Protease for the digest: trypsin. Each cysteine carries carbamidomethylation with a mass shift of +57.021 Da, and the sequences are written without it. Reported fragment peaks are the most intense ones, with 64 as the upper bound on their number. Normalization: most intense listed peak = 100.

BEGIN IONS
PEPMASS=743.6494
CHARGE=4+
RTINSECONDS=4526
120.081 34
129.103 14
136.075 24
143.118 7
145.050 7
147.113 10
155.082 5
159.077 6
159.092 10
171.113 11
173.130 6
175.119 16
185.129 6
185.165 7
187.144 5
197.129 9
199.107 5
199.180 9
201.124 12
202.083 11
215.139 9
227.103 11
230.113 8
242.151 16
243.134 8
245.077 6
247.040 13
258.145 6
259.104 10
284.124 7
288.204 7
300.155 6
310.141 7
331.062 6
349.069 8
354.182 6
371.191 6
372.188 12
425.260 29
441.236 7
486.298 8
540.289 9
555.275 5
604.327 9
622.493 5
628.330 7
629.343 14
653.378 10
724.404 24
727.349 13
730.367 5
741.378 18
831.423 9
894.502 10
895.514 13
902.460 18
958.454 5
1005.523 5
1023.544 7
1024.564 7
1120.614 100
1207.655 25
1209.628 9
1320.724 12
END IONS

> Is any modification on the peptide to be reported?
None to report.

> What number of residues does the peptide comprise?
29 residues.

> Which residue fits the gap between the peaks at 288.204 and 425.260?
Peak-to-peak difference 137.056; matches histidine (H), residue mass 137.059.

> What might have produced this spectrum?
AGLELGAEPETIVNSGLISPEGLAIDHIR
Assignment confidence: 99%

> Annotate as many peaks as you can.
175.119 -> y1 | 242.151 -> b3 | 258.145 -> int. SGL | 259.104 -> int. NSG | 284.124 -> int. PEG | 288.204 -> y2 | 300.155 -> int. GLE | 371.191 -> b4 | 372.188 -> int. NSGL | 425.260 -> y3 | 441.236 -> int. PETI | 540.289 -> y4 | 604.327 -> y11^2 | 653.378 -> y5 | 724.404 -> y6 | 741.378 -> b8 | 894.502 -> y8 | 1023.544 -> y9 | 1120.614 -> y10 | 1207.655 -> y11 | 1320.724 -> y12

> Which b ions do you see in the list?
b3, b4 and b8.

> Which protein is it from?
Nidogen-2 (NID2, Q14112), residues 1169 to 1197.